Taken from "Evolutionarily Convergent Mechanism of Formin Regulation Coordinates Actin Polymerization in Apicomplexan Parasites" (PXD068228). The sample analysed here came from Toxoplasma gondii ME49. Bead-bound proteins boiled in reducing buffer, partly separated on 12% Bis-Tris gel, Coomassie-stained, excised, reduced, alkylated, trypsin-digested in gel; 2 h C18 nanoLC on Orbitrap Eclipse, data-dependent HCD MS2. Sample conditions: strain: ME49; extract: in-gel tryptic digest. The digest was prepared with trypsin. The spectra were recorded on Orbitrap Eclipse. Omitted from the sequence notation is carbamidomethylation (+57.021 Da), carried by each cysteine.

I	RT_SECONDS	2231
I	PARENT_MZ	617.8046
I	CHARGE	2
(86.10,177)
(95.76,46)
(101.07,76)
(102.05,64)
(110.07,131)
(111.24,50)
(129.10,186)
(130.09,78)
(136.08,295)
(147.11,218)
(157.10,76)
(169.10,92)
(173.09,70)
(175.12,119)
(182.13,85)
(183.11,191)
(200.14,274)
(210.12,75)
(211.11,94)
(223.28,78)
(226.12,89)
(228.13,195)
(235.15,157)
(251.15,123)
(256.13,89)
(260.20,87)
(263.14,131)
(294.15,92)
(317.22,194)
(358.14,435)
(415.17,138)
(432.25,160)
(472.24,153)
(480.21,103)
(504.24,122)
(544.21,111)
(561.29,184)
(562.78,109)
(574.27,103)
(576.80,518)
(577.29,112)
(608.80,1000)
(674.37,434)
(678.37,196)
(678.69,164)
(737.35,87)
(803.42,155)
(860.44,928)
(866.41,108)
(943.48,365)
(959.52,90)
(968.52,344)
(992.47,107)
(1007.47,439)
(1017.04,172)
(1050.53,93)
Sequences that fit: {"QVM(ox)GELEDGLK": "almost certain"}
Theoretical neutral mass: 1233.5911 Da
Precursor mass error: +2.9 ppm
Intensity explained: 57%
Backbone bonds with an ion: 9 of 10
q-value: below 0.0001
Taxon: Toxoplasma gondii
Observed mass: 1233.595 Da
Residues the ladder does not order: Q1-V2
Peak labels:
immonium L/I 86.10
a1 101.07
immonium E 102.05
y1-H2O 129.10
y1-NH3 130.09
y1 147.11
a2 200.14
b2-H2O 210.12
b2-NH3 211.11
b2 228.13
y2 260.20
y3 317.22
b3-NH3 358.14
b4-NH3 415.17
y4 432.25
y9-CH4SO++ 472.24
y9++ 504.24
b5-NH3 544.21
y5 561.29
parent-H2O++ 608.80
y6 674.37
y7 803.42
y8 860.44
y9 1007.47